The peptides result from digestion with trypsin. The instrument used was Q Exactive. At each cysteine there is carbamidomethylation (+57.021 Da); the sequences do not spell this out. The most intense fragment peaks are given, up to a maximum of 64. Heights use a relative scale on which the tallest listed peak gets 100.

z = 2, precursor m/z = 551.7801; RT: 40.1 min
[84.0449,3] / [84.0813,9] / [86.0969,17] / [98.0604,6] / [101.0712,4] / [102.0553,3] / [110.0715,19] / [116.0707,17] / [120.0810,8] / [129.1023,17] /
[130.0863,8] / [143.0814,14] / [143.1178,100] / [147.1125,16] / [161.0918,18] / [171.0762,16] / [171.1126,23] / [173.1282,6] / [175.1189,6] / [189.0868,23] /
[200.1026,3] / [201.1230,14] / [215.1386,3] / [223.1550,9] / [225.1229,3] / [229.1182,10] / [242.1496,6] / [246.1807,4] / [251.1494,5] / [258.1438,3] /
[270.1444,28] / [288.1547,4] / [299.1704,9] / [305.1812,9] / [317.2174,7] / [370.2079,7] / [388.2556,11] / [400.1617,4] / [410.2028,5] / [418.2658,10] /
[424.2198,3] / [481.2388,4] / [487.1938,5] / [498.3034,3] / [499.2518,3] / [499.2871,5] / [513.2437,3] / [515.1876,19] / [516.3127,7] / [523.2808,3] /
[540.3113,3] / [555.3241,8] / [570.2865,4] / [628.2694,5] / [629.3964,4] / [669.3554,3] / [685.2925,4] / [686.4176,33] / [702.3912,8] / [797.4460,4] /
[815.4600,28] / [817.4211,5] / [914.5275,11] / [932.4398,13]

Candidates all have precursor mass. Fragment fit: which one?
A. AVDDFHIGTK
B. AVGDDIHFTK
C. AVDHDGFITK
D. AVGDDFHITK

Option A. Tally of matched b and y ions: 9 for A, 3 for B, 4 for C and 4 for D.

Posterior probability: 0.99
Peak annotations:
| m/z | ion |
|---|---|
| 84.0813 | K-NH3 immonium |
| 86.0969 | L/I immonium |
| 110.0715 | H immonium |
| 120.0810 | F immonium |
| 129.1023 | y1-H2O |
| 130.0863 | y1-NH3 |
| 143.1178 | a2 |
| 147.1125 | y1 |
| 171.1126 | b2 |
| 258.1438 | a3 |
| 288.1547 | y3-NH3 |
| 305.1812 | y3 |
| 400.1617 | internal-DFH |
| 418.2658 | y4 |
| 513.2437 | internal-DFHI |
| 515.1876 | internal-DDFH |
| 555.3241 | y5 |
| 685.2925 | b6 |
| 702.3912 | y6 |
| 817.4211 | y7 |
| 932.4398 | y8 |
Probably mixed in: STVEGIQAAVK (2+), giving b2 189.0868, y2 246.1807, y3 317.2174, y4 388.2556, y5 516.3127, y6 629.3964, y7 686.4176, y8 815.4600, y9 914.5275